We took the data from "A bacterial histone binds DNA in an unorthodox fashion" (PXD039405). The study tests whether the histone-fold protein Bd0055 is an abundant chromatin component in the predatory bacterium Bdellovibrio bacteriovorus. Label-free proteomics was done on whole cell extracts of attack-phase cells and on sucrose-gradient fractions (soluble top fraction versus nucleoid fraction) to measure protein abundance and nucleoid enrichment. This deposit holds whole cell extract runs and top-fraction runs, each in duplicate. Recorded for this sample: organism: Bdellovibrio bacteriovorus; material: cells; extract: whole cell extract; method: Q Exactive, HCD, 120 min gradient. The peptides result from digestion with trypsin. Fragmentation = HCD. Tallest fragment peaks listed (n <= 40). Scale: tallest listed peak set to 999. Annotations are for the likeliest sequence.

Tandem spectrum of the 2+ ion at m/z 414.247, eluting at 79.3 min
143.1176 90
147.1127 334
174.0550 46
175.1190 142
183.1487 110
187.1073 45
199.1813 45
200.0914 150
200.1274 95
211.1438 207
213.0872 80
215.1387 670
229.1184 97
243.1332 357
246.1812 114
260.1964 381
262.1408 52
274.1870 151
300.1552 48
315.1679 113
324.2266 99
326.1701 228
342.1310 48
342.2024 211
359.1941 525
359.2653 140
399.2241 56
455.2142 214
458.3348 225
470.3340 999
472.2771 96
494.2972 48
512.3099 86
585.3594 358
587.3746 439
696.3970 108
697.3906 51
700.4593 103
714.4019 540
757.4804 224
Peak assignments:
mz,ion
147.11,y1
183.15,internal-PL-CO
211.14,internal-PL
213.09,internal-DP
215.14,a2
243.13,b2
260.20,y2
324.23,internal-PLL
326.17,internal-DPL
342.13,internal-EDP
455.21,b4
470.33,y4
585.36,y5
696.40,y6-H2O
714.40,y6
Potential peptides:
1) IEDPLLK, probability 75%
2) LEILPDK, probability 25%
The fragments do not clearly separate these candidates.
Measured neutral mass: 826.479 Da